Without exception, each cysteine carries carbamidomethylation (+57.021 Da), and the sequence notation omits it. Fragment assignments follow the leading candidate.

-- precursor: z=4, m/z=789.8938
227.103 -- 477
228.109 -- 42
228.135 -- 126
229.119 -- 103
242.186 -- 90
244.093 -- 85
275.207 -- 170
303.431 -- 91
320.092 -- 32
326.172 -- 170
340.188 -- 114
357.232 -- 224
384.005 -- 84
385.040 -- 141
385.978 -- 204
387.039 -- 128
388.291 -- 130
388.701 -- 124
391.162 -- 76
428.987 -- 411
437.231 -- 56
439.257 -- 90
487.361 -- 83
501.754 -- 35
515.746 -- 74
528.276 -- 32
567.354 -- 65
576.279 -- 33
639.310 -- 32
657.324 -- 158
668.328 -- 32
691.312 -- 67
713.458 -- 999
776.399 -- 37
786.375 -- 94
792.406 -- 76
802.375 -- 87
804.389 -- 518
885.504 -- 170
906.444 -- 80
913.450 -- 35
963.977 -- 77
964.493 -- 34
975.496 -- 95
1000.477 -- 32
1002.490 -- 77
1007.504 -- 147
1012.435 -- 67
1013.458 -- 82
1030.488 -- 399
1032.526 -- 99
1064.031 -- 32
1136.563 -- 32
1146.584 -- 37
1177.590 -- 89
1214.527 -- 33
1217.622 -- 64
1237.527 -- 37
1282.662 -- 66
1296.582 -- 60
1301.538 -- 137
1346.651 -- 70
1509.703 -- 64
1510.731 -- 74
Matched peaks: y2 275.207 | y3 388.291 | y4 487.361 | y6 713.458 | y6++ 357.232 | y8 885.504 | y9 1032.526 | y10 1146.584 | y11 1217.622 | y12 1346.651 | y13 1509.703 | y16++ 913.450 | y17++ 963.977 | y18++ 1007.504 | y19++ 1064.031 | b2 229.119 | b5 528.276 | b6 657.324 | b7 804.389 | b9 1030.488 | b9++ 515.746 | y12-CH4SO 1282.662 | y18-CH4SO++ 975.496 | b6-H2O 639.310 | b7-H2O 786.375 | b9-NH3 1013.458 | a7 776.399 | a9 1002.490 | int(PE) 227.103 | int(LK) 242.186 | int(NE) 244.093 | int(M[Oxidation]GD) 320.092 | int(PEV) 326.172 | int(PEI) 340.188 | int(NEF) 391.162 | int(PEVL) 439.257 | int(PEVLK) 567.354
Assignment: LDGKNEFPEISTTSKYEANM[Oxidation]GDPEVLKK
Estimated confidence: almost certain
Modifications: oxidation on M20
Molecular formula: C137H218N34O49S
Monoisotopic mass: 3155.5333 Da
Order taken from the database: L1-D2, G3-N5, P8-E9, T13-K15, G21-D22, P23-E24

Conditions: For digestion, trypsin was used. Instrument: Q Exactive HF (fragmentation by HCD).